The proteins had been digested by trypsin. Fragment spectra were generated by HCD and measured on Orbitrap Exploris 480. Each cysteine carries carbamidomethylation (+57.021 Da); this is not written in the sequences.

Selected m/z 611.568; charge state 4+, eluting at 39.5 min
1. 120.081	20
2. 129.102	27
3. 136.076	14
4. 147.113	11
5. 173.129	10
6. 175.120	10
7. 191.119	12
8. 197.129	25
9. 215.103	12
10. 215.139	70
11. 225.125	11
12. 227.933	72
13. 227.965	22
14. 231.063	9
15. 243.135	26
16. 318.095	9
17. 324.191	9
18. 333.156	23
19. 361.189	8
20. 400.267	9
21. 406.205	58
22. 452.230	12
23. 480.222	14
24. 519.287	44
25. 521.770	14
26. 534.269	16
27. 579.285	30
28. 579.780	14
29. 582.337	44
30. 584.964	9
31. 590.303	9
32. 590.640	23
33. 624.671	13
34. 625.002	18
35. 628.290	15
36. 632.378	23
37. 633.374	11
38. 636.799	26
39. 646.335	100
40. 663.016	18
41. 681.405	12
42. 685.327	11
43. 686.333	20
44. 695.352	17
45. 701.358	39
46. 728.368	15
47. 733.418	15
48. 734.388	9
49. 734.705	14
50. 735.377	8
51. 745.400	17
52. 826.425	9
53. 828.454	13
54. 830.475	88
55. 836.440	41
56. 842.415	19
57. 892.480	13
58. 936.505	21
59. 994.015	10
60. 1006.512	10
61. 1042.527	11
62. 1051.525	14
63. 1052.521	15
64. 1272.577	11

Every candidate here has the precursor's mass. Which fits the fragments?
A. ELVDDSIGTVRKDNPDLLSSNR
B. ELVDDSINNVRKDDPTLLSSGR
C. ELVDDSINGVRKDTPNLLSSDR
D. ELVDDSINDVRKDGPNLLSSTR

ELVDDSINNVRKDDPTLLSSGR, choice B. Per candidate, the matched b and y ions number 10 for A, 15 for B, 10 for C and 10 for D.

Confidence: 99%
Labelled peaks: 830.48 = y(8) | 215.14 = a(2) | 406.21 = y(4) | 519.29 = y(5) | 836.44 = y(15)^2 | 701.36 = y(19)^3 | 243.14 = b(2) | 632.38 = y(6) | 936.51 = y(17)^2 | 663.02 = y(18)^3 | 625.00 = y(17)^3 M+1 | 733.42 = y(7) | 521.77 = y(10)-18^2 | 1051.53 = y(19)^2 | 624.67 = y(17)^3 | 225.13 = b(2)-18 | 1042.53 = y(10)-18 | 994.02 = y(18)^2 | 175.12 = y(1) | 318.10 = int DDS | 734.39 = y(20)^3 | 324.19 = b(3)-18